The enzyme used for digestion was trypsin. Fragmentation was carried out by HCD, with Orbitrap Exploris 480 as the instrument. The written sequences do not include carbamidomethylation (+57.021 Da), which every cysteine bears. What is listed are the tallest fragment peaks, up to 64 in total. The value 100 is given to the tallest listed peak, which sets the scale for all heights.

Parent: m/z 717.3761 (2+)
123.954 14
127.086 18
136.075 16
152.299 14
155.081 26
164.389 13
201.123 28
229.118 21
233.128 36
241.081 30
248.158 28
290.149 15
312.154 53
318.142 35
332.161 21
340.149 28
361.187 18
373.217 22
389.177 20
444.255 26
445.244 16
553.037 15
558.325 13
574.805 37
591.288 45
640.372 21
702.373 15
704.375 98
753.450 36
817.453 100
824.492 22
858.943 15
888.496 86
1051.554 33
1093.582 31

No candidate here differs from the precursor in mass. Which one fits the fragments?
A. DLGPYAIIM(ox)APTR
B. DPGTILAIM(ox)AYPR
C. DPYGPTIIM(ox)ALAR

(A)

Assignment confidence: 99%
Assigned peaks:
127.086: internal GP-CO
136.075: Y immonium
155.081: internal GP
201.123: a2
229.118: b2
318.142: internal GPY
332.161: internal PYA
373.217: y3
389.177: internal GPYA
444.255: y4
445.244: internal PYAI
558.325: internal PYAII
574.805: y10(2+)
591.288: y5
640.372: y6-CH4SO
704.375: y6
817.453: y7
824.492: y8-CH4SO
888.496: y8
1051.554: y9